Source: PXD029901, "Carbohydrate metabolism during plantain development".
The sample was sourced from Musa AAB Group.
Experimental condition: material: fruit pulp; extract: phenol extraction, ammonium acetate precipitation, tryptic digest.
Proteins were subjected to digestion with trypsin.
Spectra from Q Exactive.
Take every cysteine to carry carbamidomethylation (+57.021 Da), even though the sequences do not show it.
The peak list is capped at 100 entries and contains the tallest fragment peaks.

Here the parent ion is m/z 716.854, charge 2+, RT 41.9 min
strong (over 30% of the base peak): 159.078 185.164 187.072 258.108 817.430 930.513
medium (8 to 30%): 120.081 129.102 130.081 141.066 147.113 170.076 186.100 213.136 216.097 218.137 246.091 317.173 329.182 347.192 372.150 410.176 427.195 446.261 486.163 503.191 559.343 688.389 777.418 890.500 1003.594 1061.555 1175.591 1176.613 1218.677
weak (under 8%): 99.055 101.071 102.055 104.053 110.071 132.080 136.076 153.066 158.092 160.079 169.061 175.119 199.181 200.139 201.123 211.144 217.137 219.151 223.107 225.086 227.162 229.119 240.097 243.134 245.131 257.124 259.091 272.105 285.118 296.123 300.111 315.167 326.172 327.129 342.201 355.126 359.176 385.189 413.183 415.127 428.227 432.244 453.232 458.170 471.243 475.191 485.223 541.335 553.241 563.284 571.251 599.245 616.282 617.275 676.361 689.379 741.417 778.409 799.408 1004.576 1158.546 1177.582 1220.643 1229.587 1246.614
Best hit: DAANMIEELVEAK [confident]
Mods: none | Formula: C60H101N15O23S | Calculated mass: 1431.6915 Da | Share of listed intensity explained: 59% | Backbone bonds with an ion: 10 of 12
Labelled peaks: 147.113 y1; 347.192 y3; 446.261 y4; 559.343 y5; 688.389 y6; 817.430 y7; 930.513 y8; 1061.555 y9; 1175.591 y10; 187.072 b2; 258.108 b3; 372.150 b4; 503.191 b5; 616.282 b6; 129.102 y1-H2O; 200.139 y2-H2O; 201.123 y2-NH3; 329.182 y3-H2O; 541.335 y5-H2O; 169.061 b2-H2O; 240.097 b3-H2O; 355.126 b4-NH3; 486.163 b5-NH3; 599.245 b6-NH3; 159.078 a2; 217.137 internal MI-CO; 229.119 internal VE; 243.134 internal IE; 245.131 internal MI; 246.091 internal NM; 257.124 internal AAN; 259.091 internal EE; 342.201 internal ELV; 359.176 internal NMI; 471.243 internal EELV; 102.055 immonium E; 104.053 immonium M